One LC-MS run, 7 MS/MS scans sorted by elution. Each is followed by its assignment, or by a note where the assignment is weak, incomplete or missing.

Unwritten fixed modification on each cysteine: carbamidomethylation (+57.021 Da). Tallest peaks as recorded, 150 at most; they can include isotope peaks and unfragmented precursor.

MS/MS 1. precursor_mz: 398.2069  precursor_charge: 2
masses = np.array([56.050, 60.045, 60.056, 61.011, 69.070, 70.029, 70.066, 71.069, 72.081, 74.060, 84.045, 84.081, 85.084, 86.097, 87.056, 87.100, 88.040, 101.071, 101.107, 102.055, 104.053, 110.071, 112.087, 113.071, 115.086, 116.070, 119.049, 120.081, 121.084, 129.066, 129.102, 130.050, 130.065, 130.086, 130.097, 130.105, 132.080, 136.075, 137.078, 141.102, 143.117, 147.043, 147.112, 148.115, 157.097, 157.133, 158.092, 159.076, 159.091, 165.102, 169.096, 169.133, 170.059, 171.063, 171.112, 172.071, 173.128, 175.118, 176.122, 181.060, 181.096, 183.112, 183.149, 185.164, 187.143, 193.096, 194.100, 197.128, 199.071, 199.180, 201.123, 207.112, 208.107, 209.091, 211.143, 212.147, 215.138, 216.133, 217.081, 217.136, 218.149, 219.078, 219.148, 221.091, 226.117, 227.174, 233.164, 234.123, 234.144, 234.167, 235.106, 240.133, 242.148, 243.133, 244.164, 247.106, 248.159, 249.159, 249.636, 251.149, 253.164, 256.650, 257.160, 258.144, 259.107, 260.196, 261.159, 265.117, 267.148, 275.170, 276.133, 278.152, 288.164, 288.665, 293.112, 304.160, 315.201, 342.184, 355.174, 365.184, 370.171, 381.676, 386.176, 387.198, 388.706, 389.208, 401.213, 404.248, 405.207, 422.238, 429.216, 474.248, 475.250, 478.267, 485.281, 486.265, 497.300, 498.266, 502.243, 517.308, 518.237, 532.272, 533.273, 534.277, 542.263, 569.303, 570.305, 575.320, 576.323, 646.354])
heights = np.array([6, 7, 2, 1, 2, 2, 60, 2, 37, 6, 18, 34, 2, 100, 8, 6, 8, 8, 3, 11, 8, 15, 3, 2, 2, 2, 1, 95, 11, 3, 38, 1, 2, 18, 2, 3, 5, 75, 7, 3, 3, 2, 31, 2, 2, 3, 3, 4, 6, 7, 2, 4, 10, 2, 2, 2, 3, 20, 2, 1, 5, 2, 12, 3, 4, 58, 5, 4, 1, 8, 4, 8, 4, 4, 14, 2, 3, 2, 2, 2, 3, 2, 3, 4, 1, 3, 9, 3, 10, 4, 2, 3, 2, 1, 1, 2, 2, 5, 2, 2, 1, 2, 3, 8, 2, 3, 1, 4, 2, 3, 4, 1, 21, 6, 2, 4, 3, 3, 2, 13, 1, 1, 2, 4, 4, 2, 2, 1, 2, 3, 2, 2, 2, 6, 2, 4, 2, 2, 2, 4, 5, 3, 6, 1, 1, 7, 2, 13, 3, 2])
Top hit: GYPLMSK (medium, 70%)
Ion assignments:
60.05 → immonium S
70.07 → immonium P
71.07 → immonium P isotope
84.08 → immonium K-NH3
85.08 → immonium K-NH3 isotope
86.10 → immonium L/I
87.10 → immonium L/I isotope
101.11 → immonium K
104.05 → immonium M
129.10 → y1-H2O
130.09 → y1-NH3
136.08 → immonium Y
137.08 → immonium Y isotope
147.11 → y1
148.12 → y1 isotope
183.15 → internal-PL-CO
193.10 → a2
194.10 → a2 isotope
211.14 → internal-PL
212.15 → internal-PL isotope
216.13 → y2-H2O
219.08 → internal-MS
221.09 → b2
234.14 → y2
288.16 → y5^2+
288.67 → y5^2+ isotope
342.18 → internal-PLM
365.18 → y3
429.22 → internal-PLMS
478.27 → y4
575.32 → y5
576.32 → y5 isotope

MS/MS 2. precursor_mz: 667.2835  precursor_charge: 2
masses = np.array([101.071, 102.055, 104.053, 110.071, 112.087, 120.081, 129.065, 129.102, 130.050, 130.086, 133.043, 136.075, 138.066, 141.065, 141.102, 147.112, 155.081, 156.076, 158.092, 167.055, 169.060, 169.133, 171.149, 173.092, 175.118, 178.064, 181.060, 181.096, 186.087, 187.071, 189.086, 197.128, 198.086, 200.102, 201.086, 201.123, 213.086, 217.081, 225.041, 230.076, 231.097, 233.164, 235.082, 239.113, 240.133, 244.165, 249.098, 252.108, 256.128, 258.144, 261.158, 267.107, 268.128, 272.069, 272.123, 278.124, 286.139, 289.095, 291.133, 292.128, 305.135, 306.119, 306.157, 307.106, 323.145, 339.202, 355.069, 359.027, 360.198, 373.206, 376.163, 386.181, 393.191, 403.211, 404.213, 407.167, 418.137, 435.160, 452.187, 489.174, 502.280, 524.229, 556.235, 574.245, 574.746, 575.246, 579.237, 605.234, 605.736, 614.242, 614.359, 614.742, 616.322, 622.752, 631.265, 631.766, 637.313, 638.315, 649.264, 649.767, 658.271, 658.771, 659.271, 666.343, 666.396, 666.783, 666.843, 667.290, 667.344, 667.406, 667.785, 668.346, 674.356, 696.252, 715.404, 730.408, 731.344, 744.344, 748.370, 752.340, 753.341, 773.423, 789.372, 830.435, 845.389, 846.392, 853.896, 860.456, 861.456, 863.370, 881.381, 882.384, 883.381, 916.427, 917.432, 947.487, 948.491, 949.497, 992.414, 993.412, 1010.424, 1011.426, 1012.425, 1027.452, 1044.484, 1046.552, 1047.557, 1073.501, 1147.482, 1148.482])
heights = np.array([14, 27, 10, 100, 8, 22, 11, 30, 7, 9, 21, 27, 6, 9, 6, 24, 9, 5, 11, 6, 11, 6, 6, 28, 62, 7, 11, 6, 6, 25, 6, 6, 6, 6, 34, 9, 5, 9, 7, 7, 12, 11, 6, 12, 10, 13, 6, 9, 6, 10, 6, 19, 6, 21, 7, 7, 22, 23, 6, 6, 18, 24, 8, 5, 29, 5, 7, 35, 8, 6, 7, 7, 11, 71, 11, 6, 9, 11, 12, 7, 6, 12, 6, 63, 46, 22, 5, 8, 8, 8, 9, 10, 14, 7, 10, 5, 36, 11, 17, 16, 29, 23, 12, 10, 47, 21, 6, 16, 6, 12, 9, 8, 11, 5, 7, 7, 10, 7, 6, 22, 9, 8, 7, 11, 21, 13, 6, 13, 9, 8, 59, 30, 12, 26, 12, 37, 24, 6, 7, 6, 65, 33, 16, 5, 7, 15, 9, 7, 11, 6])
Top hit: unknown

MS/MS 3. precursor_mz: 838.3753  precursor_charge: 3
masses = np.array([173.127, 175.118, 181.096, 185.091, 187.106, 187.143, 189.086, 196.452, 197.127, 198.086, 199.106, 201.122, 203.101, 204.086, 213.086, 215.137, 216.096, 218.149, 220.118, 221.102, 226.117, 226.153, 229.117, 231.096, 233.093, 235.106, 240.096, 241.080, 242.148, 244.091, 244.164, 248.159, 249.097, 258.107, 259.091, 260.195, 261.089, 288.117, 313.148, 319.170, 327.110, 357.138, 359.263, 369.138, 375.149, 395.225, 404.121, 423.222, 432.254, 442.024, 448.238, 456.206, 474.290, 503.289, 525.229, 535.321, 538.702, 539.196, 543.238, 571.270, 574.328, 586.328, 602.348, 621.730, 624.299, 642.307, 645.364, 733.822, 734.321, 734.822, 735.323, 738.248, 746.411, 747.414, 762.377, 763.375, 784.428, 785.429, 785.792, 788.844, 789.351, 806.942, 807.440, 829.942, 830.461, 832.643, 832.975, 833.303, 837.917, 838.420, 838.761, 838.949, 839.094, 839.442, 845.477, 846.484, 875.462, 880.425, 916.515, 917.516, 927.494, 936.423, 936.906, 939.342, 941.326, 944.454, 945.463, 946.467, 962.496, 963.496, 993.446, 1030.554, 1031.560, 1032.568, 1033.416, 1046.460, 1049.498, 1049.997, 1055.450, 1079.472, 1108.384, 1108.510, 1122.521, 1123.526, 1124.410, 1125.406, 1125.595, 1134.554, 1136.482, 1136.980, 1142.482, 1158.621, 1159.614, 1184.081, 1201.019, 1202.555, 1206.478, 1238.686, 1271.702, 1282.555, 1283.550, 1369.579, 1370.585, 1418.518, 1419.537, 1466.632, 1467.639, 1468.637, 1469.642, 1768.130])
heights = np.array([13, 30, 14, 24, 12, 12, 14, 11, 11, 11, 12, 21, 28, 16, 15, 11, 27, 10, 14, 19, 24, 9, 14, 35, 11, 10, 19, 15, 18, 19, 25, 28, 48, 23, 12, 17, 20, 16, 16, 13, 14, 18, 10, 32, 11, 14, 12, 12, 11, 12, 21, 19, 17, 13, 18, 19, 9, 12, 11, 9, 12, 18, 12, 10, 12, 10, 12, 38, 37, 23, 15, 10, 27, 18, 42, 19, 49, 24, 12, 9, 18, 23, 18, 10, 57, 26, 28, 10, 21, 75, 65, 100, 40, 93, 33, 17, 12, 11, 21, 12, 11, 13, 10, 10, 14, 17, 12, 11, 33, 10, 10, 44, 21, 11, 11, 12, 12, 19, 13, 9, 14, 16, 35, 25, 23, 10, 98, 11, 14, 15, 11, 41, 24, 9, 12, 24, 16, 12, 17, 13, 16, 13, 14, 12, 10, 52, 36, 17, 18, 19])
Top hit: none found

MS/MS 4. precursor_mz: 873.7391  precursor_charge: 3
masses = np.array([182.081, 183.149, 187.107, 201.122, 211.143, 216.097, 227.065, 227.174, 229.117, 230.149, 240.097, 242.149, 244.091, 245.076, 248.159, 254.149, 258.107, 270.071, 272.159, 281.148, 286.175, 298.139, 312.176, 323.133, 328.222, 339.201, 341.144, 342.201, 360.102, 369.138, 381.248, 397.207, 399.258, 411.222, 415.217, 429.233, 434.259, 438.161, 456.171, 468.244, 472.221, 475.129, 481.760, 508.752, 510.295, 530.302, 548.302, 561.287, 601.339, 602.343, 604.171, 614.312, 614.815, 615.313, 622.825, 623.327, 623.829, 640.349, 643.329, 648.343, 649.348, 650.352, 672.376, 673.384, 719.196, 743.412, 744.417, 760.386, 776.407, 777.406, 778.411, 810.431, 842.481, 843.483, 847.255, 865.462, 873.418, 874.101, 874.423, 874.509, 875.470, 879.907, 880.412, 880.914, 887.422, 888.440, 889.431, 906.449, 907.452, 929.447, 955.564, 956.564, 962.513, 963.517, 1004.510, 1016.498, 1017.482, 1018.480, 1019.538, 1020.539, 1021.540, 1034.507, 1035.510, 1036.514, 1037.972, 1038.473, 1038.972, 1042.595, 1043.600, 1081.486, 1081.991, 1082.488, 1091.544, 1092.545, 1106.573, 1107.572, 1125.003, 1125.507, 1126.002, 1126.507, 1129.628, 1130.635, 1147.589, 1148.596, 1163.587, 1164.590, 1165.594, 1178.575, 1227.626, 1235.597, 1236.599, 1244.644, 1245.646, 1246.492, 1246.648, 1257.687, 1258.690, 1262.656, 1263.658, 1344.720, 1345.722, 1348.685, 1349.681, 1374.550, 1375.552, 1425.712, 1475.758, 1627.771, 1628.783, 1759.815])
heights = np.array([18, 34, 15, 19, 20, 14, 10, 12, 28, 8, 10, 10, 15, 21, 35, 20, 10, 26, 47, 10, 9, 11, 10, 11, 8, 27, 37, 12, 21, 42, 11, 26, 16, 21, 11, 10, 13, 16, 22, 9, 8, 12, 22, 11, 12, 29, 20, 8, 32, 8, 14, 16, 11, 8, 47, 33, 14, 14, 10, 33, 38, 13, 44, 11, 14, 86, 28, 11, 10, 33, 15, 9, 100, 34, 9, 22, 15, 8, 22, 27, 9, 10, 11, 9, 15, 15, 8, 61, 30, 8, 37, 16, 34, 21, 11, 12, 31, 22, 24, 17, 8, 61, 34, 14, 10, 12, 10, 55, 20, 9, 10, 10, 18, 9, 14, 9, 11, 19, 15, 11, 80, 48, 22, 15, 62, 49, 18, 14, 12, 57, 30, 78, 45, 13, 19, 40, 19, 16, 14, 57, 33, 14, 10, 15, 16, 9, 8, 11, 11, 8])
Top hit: LDLSVDDEDEDQPLQEQTNSVTK isolated at M+1 (fairly high, 90%)
Explained intensity: 33% | Bonds covered: 14 of 22
Ion assignments:
201.12 → a2
229.12 → b2
230.15 → y2-H2O
248.16 → y2
339.20 → internal-QPL
341.14 → internal-DQP
342.20 → b3
360.10 → internal-DDE
411.22 → b4-H2O
415.22 → internal-DLSV
429.23 → b4
434.26 → y4
468.24 → internal-PLQE
475.13 → internal-DDED
508.75 → y9-H2O^2+
510.30 → b5-H2O
548.30 → y5
614.31 → y11-NH3^2+
614.82 → y11-NH3^2+ isotope
615.31 → y11-NH3^2+ 2nd isotope
622.83 → y11^2+
623.33 → y11^2+ isotope
623.83 → y11^2+ 2nd isotope
643.33 → b6
649.35 → y6
650.35 → y6 isotope
760.39 → y7-NH3
777.41 → y7
778.41 → y7 isotope
888.44 → y8-H2O
889.43 → y8-NH3
906.45 → y8
907.45 → y8 isotope
1016.50 → y9-H2O
1017.48 → y9-NH3
1018.48 → y9-NH3 isotope
1034.51 → y9
1035.51 → y9 isotope
1036.51 → y9 2nd isotope
1147.59 → y10
1148.60 → y10 isotope
1227.63 → y11-NH3
1244.64 → y11
1245.65 → y11 isotope
1246.49 → b11
1246.65 → y11 2nd isotope
1374.55 → b12
1375.55 → b12 isotope

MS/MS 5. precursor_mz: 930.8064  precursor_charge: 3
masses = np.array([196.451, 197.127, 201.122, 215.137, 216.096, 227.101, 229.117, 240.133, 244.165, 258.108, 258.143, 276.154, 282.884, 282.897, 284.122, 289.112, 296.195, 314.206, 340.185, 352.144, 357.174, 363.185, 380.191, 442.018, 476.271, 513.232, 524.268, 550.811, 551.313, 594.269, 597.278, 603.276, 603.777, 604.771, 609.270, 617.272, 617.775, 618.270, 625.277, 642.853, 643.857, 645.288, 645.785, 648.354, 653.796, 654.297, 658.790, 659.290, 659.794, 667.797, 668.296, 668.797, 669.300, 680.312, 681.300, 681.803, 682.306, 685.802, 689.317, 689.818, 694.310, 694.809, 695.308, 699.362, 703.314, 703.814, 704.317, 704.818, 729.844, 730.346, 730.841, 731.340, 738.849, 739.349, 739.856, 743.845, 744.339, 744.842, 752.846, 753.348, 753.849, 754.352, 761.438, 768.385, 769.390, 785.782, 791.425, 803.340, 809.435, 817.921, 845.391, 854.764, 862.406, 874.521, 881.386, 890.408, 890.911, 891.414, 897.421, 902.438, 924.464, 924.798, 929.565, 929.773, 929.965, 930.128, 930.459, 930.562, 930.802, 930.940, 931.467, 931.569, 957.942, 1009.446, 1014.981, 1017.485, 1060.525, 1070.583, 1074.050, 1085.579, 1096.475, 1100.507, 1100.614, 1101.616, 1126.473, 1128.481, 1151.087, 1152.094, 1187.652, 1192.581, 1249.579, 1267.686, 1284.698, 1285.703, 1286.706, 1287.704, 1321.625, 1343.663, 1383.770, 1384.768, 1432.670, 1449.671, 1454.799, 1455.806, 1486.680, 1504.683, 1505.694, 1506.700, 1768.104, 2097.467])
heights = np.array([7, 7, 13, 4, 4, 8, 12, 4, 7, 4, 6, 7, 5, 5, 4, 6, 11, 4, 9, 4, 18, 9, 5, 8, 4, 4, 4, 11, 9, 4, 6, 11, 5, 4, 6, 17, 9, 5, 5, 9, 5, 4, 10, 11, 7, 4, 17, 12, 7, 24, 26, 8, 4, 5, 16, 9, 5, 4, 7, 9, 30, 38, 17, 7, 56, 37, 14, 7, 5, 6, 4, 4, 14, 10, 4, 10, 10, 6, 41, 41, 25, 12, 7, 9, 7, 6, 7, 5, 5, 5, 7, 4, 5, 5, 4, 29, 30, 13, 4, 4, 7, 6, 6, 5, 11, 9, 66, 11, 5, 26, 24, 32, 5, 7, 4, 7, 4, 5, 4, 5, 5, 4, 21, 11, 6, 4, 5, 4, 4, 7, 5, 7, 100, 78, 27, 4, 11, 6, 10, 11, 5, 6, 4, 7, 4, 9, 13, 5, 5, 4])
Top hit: no reliable match

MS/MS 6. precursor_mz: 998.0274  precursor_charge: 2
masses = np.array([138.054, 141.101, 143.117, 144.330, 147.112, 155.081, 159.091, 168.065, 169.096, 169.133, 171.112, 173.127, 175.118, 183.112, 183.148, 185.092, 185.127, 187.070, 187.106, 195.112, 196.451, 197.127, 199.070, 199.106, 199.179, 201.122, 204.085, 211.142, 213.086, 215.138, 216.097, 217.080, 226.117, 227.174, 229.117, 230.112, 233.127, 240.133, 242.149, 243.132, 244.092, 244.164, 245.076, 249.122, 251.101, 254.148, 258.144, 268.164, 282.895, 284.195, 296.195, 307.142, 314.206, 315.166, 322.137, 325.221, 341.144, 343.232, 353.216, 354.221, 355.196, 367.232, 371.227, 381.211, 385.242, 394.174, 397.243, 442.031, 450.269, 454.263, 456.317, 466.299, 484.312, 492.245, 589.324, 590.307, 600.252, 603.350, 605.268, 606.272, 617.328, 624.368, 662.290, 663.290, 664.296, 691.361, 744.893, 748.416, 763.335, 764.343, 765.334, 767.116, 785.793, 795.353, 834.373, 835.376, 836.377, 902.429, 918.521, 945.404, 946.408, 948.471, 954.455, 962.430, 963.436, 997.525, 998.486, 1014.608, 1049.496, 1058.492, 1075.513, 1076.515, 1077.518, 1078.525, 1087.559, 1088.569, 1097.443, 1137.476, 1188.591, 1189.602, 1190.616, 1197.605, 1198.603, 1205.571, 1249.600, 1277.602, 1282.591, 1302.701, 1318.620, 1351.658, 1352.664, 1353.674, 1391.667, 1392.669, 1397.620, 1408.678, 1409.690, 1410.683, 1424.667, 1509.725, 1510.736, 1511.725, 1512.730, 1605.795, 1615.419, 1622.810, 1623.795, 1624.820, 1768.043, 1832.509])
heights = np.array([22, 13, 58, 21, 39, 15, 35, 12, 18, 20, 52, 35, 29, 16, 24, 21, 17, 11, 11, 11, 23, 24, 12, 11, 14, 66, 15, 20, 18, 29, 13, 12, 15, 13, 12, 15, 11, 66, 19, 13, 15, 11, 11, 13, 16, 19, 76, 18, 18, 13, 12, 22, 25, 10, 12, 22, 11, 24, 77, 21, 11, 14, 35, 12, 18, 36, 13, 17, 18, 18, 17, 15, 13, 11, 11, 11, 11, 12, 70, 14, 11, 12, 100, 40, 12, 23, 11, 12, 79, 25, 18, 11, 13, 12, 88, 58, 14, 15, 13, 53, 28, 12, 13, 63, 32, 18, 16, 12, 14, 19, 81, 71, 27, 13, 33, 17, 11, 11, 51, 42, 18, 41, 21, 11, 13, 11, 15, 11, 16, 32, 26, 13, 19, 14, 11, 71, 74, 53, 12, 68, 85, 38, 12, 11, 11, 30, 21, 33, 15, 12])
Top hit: unidentified

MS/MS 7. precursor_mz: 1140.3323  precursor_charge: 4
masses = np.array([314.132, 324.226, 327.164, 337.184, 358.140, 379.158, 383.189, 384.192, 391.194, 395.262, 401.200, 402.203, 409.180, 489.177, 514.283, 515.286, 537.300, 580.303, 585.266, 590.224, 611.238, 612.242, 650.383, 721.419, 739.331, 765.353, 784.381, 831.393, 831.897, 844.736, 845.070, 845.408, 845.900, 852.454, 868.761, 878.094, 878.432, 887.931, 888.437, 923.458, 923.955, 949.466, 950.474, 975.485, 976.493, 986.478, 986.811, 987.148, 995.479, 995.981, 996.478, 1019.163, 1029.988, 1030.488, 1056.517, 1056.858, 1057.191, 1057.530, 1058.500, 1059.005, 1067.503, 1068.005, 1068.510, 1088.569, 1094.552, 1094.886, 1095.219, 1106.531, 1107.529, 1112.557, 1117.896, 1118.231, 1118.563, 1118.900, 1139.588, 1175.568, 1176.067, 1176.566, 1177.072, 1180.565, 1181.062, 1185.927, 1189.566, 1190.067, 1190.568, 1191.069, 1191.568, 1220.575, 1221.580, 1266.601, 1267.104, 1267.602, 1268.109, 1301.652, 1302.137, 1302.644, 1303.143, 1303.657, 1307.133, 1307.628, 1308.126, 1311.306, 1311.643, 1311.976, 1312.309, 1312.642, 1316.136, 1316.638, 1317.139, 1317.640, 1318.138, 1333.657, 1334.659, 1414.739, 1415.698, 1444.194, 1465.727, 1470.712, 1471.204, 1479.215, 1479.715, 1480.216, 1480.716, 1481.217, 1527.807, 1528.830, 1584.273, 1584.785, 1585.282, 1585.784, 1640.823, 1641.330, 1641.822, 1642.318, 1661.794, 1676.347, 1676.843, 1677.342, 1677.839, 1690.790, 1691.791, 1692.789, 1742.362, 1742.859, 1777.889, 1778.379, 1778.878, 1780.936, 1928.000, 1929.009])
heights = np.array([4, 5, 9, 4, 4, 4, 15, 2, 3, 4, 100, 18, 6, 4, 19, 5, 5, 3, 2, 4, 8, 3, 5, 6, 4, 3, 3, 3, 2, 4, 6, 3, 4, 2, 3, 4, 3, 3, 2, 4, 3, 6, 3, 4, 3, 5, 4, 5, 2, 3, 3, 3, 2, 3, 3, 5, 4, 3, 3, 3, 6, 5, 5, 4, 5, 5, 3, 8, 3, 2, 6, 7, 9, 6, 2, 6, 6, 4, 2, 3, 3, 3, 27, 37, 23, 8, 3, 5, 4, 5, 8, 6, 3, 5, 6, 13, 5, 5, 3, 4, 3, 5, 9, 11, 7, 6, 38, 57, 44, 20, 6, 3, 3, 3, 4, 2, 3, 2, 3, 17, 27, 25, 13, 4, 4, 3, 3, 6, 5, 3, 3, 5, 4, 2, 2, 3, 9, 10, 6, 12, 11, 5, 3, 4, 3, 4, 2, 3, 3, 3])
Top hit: unknown

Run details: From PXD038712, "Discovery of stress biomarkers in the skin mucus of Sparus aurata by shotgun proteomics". The sample originates from Sparus aurata. The sample: material: skin mucus; treatment: hypoxia. The peptides result from digestion with trypsin. Spectra from Q Exactive.